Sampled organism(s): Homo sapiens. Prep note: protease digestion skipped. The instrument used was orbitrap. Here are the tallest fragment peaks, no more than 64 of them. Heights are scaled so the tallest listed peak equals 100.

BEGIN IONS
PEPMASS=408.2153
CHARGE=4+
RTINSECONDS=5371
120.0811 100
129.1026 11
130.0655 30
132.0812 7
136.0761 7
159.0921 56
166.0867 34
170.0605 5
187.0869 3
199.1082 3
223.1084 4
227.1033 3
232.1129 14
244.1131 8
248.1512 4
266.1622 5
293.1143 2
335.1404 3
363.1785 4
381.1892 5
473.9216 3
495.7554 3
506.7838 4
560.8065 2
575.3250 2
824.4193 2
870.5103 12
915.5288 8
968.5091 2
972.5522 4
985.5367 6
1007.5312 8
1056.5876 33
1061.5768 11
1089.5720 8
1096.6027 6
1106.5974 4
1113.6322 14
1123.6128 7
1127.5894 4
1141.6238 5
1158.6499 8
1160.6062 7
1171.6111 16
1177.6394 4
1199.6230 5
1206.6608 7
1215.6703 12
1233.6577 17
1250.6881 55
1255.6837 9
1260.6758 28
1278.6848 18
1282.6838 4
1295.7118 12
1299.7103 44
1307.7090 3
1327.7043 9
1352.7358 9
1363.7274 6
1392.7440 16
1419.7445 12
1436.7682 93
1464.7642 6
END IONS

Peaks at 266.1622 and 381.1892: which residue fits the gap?
The residue matching the gap of 115.0270 is aspartate (D), residue mass 115.0269.

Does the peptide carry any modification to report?
None.

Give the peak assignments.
{"y_1": 166.0867, "b_2": 266.1622, "b_3": 381.1892, "b_7": 1007.5312, "b_8": 1106.5974, "b_9": 1177.6394, "b_10": 1278.6848, "b_11": 1464.7642, "b_2-18": 248.1512, "b_3-18": 363.1785, "b_7-17^2+": 495.7554, "b_8-17": 1089.5720, "b_9-17": 1160.6062, "b_10-18": 1260.6758, "a_10": 1250.6881, "a_11": 1436.7682, "immonium F": 120.0811, "immonium W": 159.0921}

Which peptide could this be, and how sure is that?
HKDWQRRVATWF
P(correct): 99%

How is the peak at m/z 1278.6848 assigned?
Peak at m/z 1278.6848, assigned b_10: the first 10 residues (HKDWQRRVAT), charge 1+.

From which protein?
Large ribosomal subunit protein eL13 (RPL13, P26373), residues 15 to 26.